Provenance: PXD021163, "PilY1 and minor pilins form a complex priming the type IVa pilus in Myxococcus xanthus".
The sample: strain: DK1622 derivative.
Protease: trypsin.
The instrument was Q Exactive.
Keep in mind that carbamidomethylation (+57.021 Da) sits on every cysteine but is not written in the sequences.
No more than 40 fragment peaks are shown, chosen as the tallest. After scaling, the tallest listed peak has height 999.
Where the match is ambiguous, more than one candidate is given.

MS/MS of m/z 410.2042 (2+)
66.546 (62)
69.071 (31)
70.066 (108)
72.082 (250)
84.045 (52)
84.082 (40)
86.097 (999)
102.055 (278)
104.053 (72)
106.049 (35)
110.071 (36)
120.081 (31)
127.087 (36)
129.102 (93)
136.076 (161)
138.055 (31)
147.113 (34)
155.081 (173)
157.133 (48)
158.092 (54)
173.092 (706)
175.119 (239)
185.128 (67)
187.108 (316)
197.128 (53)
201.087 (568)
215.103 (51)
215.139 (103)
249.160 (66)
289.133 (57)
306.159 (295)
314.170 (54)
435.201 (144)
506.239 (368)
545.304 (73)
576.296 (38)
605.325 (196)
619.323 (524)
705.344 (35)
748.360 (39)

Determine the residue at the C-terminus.
R, that is, arginine.

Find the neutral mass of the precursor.
The neutral mass is 818.394 Da, from (m/z − 1.00728) × 2.

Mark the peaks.
86.10 -> immonium L/I; 173.09 -> a2; 201.09 -> b2; 619.32 -> y5; 506.24 -> y4; 306.16 -> y2; 102.06 -> immonium E; 175.12 -> y1; 435.20 -> y3; 104.05 -> immonium M; 185.13 -> int(LA); 289.13 -> y2-NH3; 314.17 -> b3; 158.09 -> y1-NH3; 84.05 -> immonium E-H2O; 157.13 -> int(LA-CO); 748.36 -> y6

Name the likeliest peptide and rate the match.
- AELAEMR (confidence 0.99)

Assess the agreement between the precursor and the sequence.
Taking 410.2051 as the calculated m/z, the error equals -2.2 ppm.